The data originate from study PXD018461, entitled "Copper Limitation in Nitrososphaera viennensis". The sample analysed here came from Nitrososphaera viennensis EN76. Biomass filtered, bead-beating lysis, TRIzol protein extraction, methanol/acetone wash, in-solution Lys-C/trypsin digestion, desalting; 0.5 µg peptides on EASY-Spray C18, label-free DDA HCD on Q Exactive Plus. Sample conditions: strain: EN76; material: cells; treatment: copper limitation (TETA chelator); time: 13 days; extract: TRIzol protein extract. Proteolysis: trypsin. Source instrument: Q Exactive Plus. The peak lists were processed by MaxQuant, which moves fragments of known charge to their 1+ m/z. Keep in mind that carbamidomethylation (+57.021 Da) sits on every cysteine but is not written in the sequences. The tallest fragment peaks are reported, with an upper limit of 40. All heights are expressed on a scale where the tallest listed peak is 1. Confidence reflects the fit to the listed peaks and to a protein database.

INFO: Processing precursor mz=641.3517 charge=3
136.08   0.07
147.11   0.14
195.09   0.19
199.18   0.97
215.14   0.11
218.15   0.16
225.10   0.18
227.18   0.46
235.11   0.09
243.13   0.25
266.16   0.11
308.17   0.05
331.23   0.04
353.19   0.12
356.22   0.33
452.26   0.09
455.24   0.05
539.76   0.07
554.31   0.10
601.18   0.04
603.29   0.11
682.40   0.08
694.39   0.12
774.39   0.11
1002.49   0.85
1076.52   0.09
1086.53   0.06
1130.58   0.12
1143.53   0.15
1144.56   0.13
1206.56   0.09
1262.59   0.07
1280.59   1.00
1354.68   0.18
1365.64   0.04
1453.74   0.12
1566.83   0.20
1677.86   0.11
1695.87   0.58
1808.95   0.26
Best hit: ILELVSHKPMNAEEIAK, firm
Error: -0.5 ppm
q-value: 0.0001
Protein: Putative transcriptional regulator, ArsR family (NVIE_005180, A0A060HDA8)
Neutral mass: 1921.033 Da
Order not fixed by the main ion series: S6-H7, P9-M10, N11-E14
Assignments: 199.18 a2 | 1002.49 y9 | 1695.87 y15 | 227.18 b2 | 356.22 b3 | 1808.95 y16 | 243.13 LE internal | 1566.83 y14 | 225.10 SH internal | 1354.68 y12 | 218.15 y2 | 147.11 y1 | 353.19 SHK internal | 1453.74 y13 | 1130.58 y10 | 266.16 HK internal | 215.14 LE-CO internal | 774.39 y7 | 1677.86 y15-H2O | 452.26 VSHK internal | 331.23 y3